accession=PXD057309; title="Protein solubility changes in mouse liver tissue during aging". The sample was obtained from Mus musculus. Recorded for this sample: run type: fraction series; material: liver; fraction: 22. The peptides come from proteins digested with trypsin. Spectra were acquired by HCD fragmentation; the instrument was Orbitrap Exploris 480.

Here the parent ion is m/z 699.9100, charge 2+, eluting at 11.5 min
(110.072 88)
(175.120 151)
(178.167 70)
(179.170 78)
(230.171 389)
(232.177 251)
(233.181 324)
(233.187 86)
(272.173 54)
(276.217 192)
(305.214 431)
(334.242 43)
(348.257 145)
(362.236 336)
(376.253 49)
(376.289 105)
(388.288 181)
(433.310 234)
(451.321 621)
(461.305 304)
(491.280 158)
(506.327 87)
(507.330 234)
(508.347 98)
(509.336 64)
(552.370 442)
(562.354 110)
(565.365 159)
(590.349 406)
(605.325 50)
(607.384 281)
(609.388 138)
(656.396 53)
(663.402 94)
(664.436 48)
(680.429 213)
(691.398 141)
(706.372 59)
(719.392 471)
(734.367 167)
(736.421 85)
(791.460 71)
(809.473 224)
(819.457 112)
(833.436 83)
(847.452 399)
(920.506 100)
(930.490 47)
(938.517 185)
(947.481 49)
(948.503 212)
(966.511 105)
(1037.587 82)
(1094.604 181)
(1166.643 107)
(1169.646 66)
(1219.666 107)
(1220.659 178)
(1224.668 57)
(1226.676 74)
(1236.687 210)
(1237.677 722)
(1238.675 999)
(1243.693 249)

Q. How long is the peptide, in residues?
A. 7 amino acid residues.

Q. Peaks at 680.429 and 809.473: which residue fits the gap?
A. The spacing comes out at 129.044. That corresponds to glutamate (E), residue mass 129.043.

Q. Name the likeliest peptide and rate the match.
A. {"(tmtpro)-GVEEQTK(tmtpro)": 0.99}

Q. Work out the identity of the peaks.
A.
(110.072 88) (unknown)
(175.120 151) (unknown)
(178.167 70) (unknown)
(179.170 78) (unknown)
(230.171 389) (unknown)
(232.177 251) (unknown)
(233.181 324) (unknown)
(233.187 86) (unknown)
(272.173 54) (unknown)
(276.217 192) (unknown)
(305.214 431) (cleaved tag)
(334.242 43) (a1)
(348.257 145) (unknown)
(362.236 336) (b1)
(376.253 49) (unknown)
(376.289 105) (unknown)
(388.288 181) (unknown)
(433.310 234) (a2)
(451.321 621) (y1)
(461.305 304) (b2)
(491.280 158) (unknown)
(506.327 87) (unknown)
(507.330 234) (unknown)
(508.347 98) (unknown)
(509.336 64) (unknown)
(552.370 442) (y2)
(562.354 110) (a3)
(565.365 159) (unknown)
(590.349 406) (b3)
(605.325 50) (unknown)
(607.384 281) (unknown)
(609.388 138) (unknown)
(656.396 53) (unknown)
(663.402 94) (y3-NH3)
(664.436 48) (unknown)
(680.429 213) (y3)
(691.398 141) (precursor-NH3^2+)
(706.372 59) (unknown)
(719.392 471) (b4)
(734.367 167) (unknown)
(736.421 85) (unknown)
(791.460 71) (y4-H2O)
(809.473 224) (y4)
(819.457 112) (a5)
(833.436 83) (unknown)
(847.452 399) (b5)
(920.506 100) (y5-H2O)
(930.490 47) (b6-H2O)
(938.517 185) (y5)
(947.481 49) (unknown)
(948.503 212) (b6)
(966.511 105) (unknown)
(1037.587 82) (y6)
(1094.604 181) (unknown)
(1166.643 107) (unknown)
(1169.646 66) (unknown)
(1219.666 107) (unknown)
(1220.659 178) (unknown)
(1224.668 57) (unknown)
(1226.676 74) (unknown)
(1236.687 210) (unknown)
(1237.677 722) (unknown)
(1238.675 999) (unknown)
(1243.693 249) (unknown)

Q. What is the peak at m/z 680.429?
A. At m/z 680.429: y3, corresponding to the last 3 residues (QTK), charge 1+.

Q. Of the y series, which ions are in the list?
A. y1, y2, y3, y4, y5 and y6.

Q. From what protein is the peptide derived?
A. NEDD4-like E3 ubiquitin-protein ligase WWP2 (Wwp2, Q9DBH0), residues 716 to 722.

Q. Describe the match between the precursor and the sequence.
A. The expected m/z is 699.9078, making the error +3.1 ppm.